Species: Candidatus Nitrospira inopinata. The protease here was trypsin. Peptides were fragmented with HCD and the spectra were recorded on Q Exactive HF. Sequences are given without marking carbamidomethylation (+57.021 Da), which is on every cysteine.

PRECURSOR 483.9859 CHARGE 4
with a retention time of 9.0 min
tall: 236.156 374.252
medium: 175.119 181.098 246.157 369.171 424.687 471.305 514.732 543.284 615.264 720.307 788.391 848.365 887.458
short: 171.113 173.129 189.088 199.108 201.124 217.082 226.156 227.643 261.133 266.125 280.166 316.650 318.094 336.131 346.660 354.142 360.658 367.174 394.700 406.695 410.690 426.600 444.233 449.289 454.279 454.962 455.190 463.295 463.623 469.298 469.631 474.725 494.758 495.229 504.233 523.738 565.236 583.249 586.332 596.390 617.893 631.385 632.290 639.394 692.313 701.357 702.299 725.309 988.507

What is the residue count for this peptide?
Length: 17 residues.

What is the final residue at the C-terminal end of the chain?
R, that is, arginine.

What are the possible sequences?
SEHTQHQPTVSDDPKAR
Match confidence: almost certain
Close rivals: n/a

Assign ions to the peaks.
y1 at 175.119, y2 at 246.157, y3 at 374.252, y4 at 471.305, y4²⁺ at 236.156, y5 at 586.332, y6 at 701.357, y7 at 788.391, y7²⁺ at 394.700, y8 at 887.458, y8²⁺ at 444.233, y9 at 988.507, y9²⁺ at 494.758, y10²⁺ at 543.284, b2 at 217.082, b3 at 354.142, b4 at 455.190, b5 at 583.249, b6 at 720.307, b6²⁺ at 360.658, b7 at 848.365, b7²⁺ at 424.687, b9²⁺ at 523.738, y4-NH3 at 454.279, y4-NH3²⁺ at 227.643, b3-H2O at 336.131, b5-H2O at 565.236, b6-H2O at 702.299, b9-H2O²⁺ at 514.732, a2 at 189.088, a6 at 692.313, int. PT-CO at 171.113, int. TV-CO at 173.129, int. PT-H2O at 181.098, int. PT at 199.108, int. TV at 201.124, int. PK at 226.156, int. QH at 266.125, int. SDD at 318.094, int. HTQ at 367.174, int. TQHQ at 495.229, int. HTQH at 504.233, int. PTVSDD at 615.264

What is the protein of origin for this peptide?
DUF3386 family protein (NITINOP_3026, A0A0S4KXS5), residues 2 to 18.